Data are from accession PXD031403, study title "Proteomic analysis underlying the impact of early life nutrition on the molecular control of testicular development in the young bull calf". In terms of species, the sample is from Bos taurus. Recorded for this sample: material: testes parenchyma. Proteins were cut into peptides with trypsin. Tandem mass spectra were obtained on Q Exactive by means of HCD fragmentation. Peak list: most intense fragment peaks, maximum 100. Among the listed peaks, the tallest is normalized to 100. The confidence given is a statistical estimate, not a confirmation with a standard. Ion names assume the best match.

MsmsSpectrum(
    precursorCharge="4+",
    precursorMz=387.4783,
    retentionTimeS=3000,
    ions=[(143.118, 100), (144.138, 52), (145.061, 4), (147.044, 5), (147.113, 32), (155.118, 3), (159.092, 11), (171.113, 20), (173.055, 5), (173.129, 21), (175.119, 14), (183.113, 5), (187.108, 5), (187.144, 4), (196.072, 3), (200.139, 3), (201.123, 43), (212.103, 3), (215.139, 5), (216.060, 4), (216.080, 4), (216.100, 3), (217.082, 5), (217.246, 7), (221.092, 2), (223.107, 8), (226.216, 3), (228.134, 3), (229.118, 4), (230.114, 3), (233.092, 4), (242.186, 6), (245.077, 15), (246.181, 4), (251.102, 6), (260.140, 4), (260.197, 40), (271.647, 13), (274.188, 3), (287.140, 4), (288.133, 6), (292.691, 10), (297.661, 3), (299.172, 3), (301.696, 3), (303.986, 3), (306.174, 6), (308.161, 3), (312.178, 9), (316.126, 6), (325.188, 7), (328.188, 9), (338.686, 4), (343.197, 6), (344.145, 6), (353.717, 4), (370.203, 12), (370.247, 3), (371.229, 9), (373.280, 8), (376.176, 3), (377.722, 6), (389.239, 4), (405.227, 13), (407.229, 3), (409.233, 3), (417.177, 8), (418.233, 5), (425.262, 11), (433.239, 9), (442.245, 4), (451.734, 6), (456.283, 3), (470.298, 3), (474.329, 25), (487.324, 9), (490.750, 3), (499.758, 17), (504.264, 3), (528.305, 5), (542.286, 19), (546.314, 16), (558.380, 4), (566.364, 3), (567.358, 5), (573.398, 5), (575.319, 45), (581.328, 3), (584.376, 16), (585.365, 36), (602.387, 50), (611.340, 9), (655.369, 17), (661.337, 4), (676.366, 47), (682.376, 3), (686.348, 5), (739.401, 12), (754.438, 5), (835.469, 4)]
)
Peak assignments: y2 at 260.197, y1 at 147.113, y5 at 584.376, y5++ at 292.691, y4 at 487.324, y3 at 373.280, b2 at 242.186, b7++ at 418.233, y5-NH3 at 567.358, b6++ at 353.717, y3++ at 187.144, b7 at 835.469, b7-H2O++ at 409.233, y4-NH3 at 470.298
Shortlist: {"LKHLVDEQPNLIK": "60%", "LKHLVDEPQNLIK": "15%"}
The order of two neighbouring residues is in doubt.
Observed mass: 1545.884 Da
Further peaks fit a co-eluting peptide: DGSYGAWLHR, charge 3, m/z 387.85; its peaks: b2 at 173.055, y1 at 175.119, y2 at 312.178, y3 at 425.262, y4 at 611.340, y5 at 682.376, y6 at 739.401